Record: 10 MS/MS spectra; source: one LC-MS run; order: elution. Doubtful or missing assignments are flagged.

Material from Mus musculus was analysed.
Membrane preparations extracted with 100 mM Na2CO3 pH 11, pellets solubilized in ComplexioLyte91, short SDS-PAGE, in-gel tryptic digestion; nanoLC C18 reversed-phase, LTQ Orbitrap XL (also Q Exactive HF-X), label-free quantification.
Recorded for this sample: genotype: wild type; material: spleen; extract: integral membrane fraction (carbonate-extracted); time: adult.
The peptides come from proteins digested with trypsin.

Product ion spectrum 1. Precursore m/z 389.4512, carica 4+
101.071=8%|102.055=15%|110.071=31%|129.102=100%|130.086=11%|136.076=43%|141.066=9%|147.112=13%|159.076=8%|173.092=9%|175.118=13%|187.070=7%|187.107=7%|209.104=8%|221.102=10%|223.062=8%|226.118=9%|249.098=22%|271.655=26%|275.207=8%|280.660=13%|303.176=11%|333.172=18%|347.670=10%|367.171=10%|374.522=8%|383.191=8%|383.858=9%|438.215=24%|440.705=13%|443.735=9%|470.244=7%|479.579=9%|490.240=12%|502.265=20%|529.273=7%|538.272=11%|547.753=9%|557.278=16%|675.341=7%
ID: TQHIGN[+0.9840]QEENKKK [tentative]; alternatively TQHIGNQEEN[+0.9840]KKK [doubtful]; alternatively TQHIGNQ[+0.9840]EENKKK [doubtful]
Same sequence; the site is what is uncertain.
Ion assignments for the leading candidate: 147.112 -> y1 +K; 275.207 -> y2 +K; 538.272 -> y9++; 367.171 -> b3 +TQH; 129.102 -> y1-H2O; 130.086 -> y1-NH3; 443.735 -> y7-NH3++; 529.273 -> y9-H2O++; 101.071 -> imm(Q); 102.055 -> imm(E); 110.071 -> imm(H)

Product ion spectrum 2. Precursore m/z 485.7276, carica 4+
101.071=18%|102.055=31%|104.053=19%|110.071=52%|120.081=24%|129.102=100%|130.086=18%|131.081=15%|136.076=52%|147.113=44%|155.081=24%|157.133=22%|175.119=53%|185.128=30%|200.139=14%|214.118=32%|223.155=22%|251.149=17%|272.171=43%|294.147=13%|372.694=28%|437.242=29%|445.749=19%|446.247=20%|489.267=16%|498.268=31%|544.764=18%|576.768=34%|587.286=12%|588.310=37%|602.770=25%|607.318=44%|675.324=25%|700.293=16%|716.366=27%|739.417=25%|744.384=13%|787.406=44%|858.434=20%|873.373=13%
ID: DESSPYAAM[+15.9949]LAAQDVAQR selected as M+1 [leaning]; alternatively DESSP[+15.9949]YAAMLAAQDVAQR selected as M+1 [doubtful]
Same sequence; the site is what is uncertain.
Taxon: Mus musculus
Ion assignments for the leading candidate: 175.119 -> y1 +R; 588.310 -> y5; 716.366 -> y6 +Q; 787.406 -> y7 +A; 858.434 -> y8 +A; 101.071 -> imm(Q); 102.055 -> imm(E); 104.053 -> imm(M); 136.076 -> imm(Y)

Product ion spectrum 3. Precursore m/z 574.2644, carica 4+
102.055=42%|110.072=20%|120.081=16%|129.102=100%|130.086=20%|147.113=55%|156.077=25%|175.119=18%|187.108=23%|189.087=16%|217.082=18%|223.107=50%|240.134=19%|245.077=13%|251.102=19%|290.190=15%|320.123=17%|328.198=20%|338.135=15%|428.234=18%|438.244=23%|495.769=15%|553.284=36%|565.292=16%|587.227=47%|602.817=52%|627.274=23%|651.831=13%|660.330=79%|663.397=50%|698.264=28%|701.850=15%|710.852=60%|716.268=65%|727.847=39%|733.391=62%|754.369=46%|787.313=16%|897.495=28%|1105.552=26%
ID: [+27.9949]-EGKEDEASTDVDEKPKETMK [fairly confident]
Chemical formula: C93H152N24O41S
Calculated monoisotopic mass: 2293.0268 Da
Explained intensity: 63%
Taxon: Mus musculus
Ion assignments: 147.113 -> y1 +K; 733.391 -> y6; 495.769 -> y8++ +EK; 1105.552 -> y9 +D; 553.284 -> y9++; 602.817 -> y10++ +V; 660.330 -> y11++ +D; 710.852 -> y12++ +T; 754.369 -> y13++ +S; 587.227 -> b5; 716.268 -> b6 +E; 787.313 -> b7 +A; 129.102 -> y1-H2O; 130.086 -> y1-NH3; 701.850 -> y12-H2O++; 698.264 -> b6-H2O; 189.087 -> internal ST; 217.082 -> internal TD; 245.077 -> internal ED; 102.055 -> imm(E)

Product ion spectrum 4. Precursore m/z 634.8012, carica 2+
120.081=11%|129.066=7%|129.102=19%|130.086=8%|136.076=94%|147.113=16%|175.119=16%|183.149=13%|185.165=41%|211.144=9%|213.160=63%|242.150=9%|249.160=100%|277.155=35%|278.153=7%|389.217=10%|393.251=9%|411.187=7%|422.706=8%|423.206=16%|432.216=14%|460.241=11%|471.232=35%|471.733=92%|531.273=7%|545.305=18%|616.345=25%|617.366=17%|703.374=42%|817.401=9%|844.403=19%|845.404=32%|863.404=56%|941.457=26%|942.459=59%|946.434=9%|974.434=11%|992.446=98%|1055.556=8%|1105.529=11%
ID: YLEC[+57.0215]SALT[+27.9949]QR [fairly confident]
Chemical formula: C53H85N15O19S
Calculated monoisotopic mass: 1267.5867 Da
Explained intensity: 47%
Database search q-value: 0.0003
Ion assignments: 175.119 -> y1 +R; 432.216 -> y3 +T[+27.9949]Q; 545.305 -> y4 +L; 616.345 -> y5 +A; 703.374 -> y6 +S; 863.404 -> y7 +C[+57.0215]; 992.446 -> y8 +E; 1105.529 -> y9 +L; 277.155 -> b2 +YL; 974.434 -> y8-H2O; 249.160 -> a2; 136.076 -> imm(Y)

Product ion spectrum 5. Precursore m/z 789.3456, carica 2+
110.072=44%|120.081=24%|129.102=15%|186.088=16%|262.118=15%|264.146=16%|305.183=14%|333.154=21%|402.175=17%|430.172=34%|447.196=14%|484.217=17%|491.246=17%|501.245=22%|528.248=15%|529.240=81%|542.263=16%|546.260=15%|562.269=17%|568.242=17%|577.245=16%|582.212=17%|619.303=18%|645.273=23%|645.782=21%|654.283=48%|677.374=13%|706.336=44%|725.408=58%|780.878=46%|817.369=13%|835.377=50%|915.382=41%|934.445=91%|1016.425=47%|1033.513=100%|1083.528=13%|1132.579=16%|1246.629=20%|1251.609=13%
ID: [+27.9949]-ELPGHTGYLSC[+57.0215]C[+57.0215]R [leaning]
Ion assignments: 582.212 -> y4; 915.382 -> y7 +GYL; 1016.425 -> y8 +T; 577.245 -> y9++ +H; 654.283 -> y11++ +PG; 562.269 -> b5; 1083.528 -> b10; 542.263 -> b10++; 568.242 -> y9-H2O++; 645.273 -> y11-H2O++; 645.782 -> y11-NH3++; 110.072 -> imm(H)

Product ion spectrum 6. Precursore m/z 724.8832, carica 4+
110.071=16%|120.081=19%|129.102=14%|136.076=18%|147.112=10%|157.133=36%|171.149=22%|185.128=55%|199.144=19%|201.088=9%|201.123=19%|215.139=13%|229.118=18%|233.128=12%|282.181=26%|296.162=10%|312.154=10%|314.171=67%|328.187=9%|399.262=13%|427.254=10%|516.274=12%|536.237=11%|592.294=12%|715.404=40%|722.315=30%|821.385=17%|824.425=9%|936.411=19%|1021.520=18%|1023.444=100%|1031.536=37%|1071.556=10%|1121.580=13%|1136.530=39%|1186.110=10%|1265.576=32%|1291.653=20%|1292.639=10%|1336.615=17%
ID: unknown

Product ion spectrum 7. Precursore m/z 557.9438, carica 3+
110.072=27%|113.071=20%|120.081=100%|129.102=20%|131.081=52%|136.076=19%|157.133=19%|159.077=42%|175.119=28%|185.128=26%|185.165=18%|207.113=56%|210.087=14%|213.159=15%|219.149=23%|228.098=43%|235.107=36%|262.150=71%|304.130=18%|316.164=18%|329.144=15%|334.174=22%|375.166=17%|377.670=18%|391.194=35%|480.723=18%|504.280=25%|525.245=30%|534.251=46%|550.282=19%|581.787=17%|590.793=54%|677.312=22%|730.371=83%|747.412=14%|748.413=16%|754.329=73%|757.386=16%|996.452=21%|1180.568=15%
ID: ASSFVLALEPELESR with an aluminium ion in place of three protons (+23.958 Da) (unlocalised) [fairly confident]
Taxon: Mus musculus
Ion assignments: 175.119 -> y1 +R; 262.150 -> y2 +S; 391.194 -> y3 +E; 504.280 -> y4 +L; 329.144 -> y5++ +E[+23.9581]; 754.329 -> y6 +P; 377.670 -> y6++; 996.452 -> y8 +LE; 534.251 -> y9++ +A; 1180.568 -> y10 +L; 590.793 -> y10++; 757.386 -> y13++ +SFV; 159.077 -> b2 +AS; 525.245 -> y9-H2O++; 581.787 -> y10-H2O++; 228.098 -> b3-H2O; 375.166 -> b4-H2O; 131.081 -> a2; 157.133 -> internal LA-CO; 185.128 -> internal LA; 185.165 -> internal VL-CO; 207.113 -> internal SF-CO; 213.159 -> internal VL; 235.107 -> internal SF; 316.164 -> internal SFV-H2O; 334.174 -> internal SFV; 120.081 -> imm(F)

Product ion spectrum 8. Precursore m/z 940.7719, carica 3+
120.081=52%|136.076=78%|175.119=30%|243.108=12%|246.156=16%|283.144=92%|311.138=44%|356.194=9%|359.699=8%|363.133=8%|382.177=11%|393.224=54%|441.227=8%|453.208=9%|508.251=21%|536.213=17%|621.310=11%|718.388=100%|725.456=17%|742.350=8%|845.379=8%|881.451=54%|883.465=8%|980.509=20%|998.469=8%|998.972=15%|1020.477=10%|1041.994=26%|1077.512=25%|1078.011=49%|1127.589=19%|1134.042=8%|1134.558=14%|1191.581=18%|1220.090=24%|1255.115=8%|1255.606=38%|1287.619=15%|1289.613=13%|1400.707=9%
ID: no reliable match

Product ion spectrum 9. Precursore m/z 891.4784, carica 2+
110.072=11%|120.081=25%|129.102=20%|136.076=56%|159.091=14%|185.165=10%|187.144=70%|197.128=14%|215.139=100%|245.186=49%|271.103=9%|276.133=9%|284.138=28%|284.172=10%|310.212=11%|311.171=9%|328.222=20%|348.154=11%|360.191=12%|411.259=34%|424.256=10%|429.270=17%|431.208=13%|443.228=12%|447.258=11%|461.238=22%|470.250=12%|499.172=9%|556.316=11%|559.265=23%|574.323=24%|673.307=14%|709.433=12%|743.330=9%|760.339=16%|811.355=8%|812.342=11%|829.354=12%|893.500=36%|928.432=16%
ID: TIITYPWFQNSSVIL [fairly confident]
Chemical formula: C86H128N18O23
Calculated monoisotopic mass: 1780.9400 Da
Explained intensity: 66%
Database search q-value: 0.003
Ion assignments: 245.186 -> y2 +IL; 215.139 -> b2 +TI; 328.222 -> b3 +I; 429.270 -> b4 +T; 197.128 -> b2-H2O; 310.212 -> b3-H2O; 411.259 -> b4-H2O; 574.323 -> b5-H2O; 187.144 -> a2; 276.133 -> internal FQ; 284.138 -> internal PW; 431.208 -> internal PWF; 559.265 -> internal PWFQ; 673.307 -> internal PWFQN; 760.339 -> internal PWFQNS; 120.081 -> imm(F); 136.076 -> imm(Y); 159.091 -> imm(W)

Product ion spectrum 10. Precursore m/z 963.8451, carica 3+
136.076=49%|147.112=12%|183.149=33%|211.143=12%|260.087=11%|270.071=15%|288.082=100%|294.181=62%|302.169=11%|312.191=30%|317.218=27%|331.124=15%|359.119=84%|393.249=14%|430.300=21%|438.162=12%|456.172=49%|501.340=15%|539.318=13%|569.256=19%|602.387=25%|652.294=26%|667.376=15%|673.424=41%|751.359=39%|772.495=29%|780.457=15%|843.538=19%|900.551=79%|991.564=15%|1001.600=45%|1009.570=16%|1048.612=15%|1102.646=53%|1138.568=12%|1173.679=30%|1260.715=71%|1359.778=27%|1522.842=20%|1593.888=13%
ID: [+27.9949]-SGDAPITVQQLGTAYVSATTGAVATALGLK [leaning]; alternatively S[+27.9949]GDAPITVQQLGTAYVSATTGAVATALGLK [doubtful]
Same sequence; the site is what is uncertain.
Taxon: Mus musculus
Ion assignments for the leading candidate: 147.112 -> y1 +K; 317.218 -> y3 +GL; 430.300 -> y4 +L; 501.340 -> y5 +A; 602.387 -> y6 +T; 673.424 -> y7 +A; 772.495 -> y8 +V; 843.538 -> y9 +A; 900.551 -> y10 +G; 1001.600 -> y11 +T; 1102.646 -> y12 +T; 1173.679 -> y13 +A; 1260.715 -> y14 +S; 1359.778 -> y15 +V; 1522.842 -> y16 +Y; 1593.888 -> y17 +A; 288.082 -> b3 +[+27.9949]-SGD; 359.119 -> b4 +A; 456.172 -> b5 +P; 569.256 -> b6 +I; 1138.568 -> b11; 270.071 -> b3-H2O; 438.162 -> b5-H2O; 652.294 -> b7-H2O; 751.359 -> b8-H2O; 260.087 -> a3; 331.124 -> a4; 183.149 -> internal PI-CO; 211.143 -> internal PI; 294.181 -> internal PIT-H2O; 312.191 -> internal PIT; 539.318 -> internal PITVQ; 667.376 -> internal PITVQQ; 136.076 -> imm(Y)